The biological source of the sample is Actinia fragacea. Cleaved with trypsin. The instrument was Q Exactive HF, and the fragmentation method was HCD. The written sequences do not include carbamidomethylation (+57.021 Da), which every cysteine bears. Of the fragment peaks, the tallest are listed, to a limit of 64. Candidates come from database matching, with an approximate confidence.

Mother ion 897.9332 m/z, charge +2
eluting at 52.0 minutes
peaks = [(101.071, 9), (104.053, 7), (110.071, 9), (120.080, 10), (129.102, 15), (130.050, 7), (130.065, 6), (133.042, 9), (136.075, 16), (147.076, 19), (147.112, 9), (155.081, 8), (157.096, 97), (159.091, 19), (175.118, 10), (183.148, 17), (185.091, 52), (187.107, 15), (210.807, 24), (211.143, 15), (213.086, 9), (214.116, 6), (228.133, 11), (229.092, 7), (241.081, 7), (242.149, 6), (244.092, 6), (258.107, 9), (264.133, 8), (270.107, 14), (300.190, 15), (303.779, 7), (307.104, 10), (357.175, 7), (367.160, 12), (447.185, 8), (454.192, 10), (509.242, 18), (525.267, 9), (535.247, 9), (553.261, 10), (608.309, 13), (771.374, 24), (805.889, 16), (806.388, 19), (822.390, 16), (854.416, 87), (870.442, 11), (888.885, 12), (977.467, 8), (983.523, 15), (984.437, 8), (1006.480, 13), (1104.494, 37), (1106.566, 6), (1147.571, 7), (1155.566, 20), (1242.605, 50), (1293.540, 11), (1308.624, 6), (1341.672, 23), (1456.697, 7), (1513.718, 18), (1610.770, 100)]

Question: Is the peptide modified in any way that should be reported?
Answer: No, none.

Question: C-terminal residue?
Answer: It is arginine (R).

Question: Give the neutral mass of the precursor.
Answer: 1793.852 Da, from (m/z − 1.00728) × 2.

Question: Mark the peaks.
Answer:
136.075	imm(Y)
155.081	internal PG
157.096	a2
175.118	y1
185.091	b2
187.107	internal VS
214.116	internal VN
264.133	b3-H2O
270.107	internal PGD
367.160	internal PPGD
454.192	b5
509.242	y4
525.267	a6
535.247	b6-H2O
553.261	b6
608.309	y5
771.374	y6
805.889	y15 2+
806.388	y15 2+ 13C
854.416	y16 2+
870.442	y7
983.523	y8
1006.480	b11-H2O
1155.566	y10
1242.605	y11
1341.672	y12
1456.697	y13
1513.718	y14
1610.770	y15

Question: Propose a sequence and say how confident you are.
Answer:
1. SPPGDVSGDLVYVNYGR 99%

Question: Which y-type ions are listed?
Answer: y1, y4, y5, y6, y7, y8, y10, y11, y12, y13, y14, y15 and y16.